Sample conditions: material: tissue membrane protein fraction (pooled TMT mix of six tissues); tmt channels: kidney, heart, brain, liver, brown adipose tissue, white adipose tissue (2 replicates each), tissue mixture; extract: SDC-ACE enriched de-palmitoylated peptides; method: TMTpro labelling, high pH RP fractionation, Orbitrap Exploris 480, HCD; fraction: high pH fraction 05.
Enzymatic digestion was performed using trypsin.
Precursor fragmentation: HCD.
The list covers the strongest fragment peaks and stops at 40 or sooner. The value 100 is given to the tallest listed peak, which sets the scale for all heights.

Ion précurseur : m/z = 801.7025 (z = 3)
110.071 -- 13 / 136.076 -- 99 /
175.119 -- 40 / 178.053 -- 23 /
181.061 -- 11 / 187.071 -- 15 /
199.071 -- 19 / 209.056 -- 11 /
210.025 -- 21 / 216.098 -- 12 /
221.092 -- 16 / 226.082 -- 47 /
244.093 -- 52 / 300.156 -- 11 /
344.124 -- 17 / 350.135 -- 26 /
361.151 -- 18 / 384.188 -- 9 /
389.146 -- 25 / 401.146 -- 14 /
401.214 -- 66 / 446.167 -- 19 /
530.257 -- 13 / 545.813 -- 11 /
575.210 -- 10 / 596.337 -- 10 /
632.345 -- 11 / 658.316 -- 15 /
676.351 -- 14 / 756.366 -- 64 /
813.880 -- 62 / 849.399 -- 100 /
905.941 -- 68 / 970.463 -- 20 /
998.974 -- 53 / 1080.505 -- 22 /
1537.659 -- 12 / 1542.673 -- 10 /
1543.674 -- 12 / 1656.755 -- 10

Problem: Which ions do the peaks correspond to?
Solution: 175.119 y1 +R, 401.214 y3 +PE, 530.257 y4 +E, 658.316 y5 +Q, 545.813 y6++ +K[TMTpro], 596.337 y7++ +T, 676.351 y8++ +C[Carbamidomethyl], 756.366 y9++ +C[Carbamidomethyl], 813.880 y10++ +D, 849.399 y11++ +A, 905.941 y12++ +L, 970.463 y13++ +E, 998.974 y14++ +G, 1080.505 y15++ +Y, 244.093 b2 +EN, 384.188 y3-NH3, 226.082 b2-H2O, 389.146 b3-H2O, 446.167 b4-H2O, 575.210 b5-H2O, 216.098 a2, 187.071 int(GE), 221.092 int(YG), 300.156 int(GEL), 350.135 int(YGE), 136.076 Y immonium

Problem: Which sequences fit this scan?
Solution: ENYGELADC[Carbamidomethyl]C[Carbamidomethyl]TK[TMTpro]QEPER [near certain, 99%]